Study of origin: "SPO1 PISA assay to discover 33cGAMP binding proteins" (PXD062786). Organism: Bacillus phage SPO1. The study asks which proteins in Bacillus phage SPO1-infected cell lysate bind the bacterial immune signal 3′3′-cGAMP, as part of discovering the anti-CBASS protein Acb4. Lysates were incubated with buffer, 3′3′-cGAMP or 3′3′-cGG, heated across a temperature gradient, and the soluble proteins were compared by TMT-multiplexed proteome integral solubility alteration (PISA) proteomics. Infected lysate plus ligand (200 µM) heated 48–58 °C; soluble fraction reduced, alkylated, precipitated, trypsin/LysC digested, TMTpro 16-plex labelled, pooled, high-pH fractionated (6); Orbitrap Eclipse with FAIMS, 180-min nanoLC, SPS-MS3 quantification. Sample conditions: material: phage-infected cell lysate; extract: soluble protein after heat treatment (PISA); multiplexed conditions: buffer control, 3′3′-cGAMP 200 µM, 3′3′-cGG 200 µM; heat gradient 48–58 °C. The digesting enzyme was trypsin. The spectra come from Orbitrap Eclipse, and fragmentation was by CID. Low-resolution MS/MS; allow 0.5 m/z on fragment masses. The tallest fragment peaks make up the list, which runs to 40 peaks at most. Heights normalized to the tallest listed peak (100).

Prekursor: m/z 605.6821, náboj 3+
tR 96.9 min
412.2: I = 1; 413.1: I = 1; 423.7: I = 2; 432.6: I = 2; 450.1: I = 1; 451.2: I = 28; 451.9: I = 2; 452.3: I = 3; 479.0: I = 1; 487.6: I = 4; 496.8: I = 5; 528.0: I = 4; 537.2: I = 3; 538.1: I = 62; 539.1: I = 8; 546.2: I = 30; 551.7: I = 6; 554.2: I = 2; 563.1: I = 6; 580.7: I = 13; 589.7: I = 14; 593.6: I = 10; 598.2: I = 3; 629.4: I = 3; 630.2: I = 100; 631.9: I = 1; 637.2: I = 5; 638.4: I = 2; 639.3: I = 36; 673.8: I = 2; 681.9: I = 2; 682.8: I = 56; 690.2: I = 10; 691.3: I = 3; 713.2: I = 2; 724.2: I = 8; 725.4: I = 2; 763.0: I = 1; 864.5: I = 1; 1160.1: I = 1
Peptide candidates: {"(tmtpro)-DTELTQVSVSK(tmtpro)": 0.99}
Mods: a TMTpro tag on the N-terminus and a TMTpro tag on K11
Mass error: -2.1 ppm
Matched intensity: 87%
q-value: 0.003
Protein's organism: Bacillus phage
Termini: one end was not made by the enzyme
Order not shown by the fragments: D1-Q6
Peak annotations:
630.2 → b9-H2O²⁺
538.1 → y2
682.8 → b10²⁺
639.3 → b9²⁺
546.2 → b7²⁺
451.2 → y1
589.7 → b8²⁺
580.7 → b8-H2O²⁺
690.2 → y10-NH3²⁺
724.2 → y4
539.1 → y2 iso1
637.2 → y3
496.8 → b6²⁺
487.6 → b6-H2O²⁺
537.2 → b7-H2O²⁺
423.7 → b5-H2O²⁺
638.4 → y3 iso1
725.4 → y4 iso1